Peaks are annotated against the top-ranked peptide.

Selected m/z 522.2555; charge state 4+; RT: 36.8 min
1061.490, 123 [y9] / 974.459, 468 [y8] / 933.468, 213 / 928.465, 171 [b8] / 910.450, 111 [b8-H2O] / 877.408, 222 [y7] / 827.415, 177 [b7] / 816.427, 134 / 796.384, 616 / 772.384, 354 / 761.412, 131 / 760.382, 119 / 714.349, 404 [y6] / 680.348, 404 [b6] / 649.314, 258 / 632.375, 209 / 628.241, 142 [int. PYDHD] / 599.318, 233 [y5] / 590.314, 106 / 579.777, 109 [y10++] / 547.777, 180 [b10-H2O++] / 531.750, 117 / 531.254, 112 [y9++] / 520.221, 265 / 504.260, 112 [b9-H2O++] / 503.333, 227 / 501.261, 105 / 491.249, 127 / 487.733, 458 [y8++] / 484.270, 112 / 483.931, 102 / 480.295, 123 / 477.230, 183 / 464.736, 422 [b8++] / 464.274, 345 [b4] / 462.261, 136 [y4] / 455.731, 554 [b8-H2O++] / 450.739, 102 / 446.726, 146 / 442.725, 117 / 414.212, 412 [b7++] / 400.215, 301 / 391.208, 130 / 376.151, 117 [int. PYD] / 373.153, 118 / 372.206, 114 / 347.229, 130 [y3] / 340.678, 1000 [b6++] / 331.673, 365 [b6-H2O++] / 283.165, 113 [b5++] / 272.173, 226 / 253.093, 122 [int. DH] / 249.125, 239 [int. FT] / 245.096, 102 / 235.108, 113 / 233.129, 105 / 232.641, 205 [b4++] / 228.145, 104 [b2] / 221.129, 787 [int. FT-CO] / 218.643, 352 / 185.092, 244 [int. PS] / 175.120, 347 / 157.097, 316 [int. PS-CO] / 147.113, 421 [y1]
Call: ARVHTDFTPSPYDHDSLK
Certainty: very high, 99%
PTMs: none
Chemical formula: C92H136N26O30
Monoisotopic mass: 2084.9916 Da
Mass error: +0.6 ppm
Protein: SAM and SH3 domain-containing protein 3 (SASH3, O75995)
Residues: 178-195
Taxon: Homo sapiens
Measured neutral mass: 2084.993 Da
Stretches of unproven order: A1-R2, V3-H4, S16-L17

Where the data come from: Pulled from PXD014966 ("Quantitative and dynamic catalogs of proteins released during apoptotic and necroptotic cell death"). The material is from Homo sapiens. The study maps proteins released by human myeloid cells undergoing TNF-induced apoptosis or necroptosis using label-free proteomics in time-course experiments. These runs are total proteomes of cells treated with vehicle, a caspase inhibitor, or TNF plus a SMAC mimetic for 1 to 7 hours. Digestion enzyme: trypsin. Tandem mass spectra were obtained by HCD.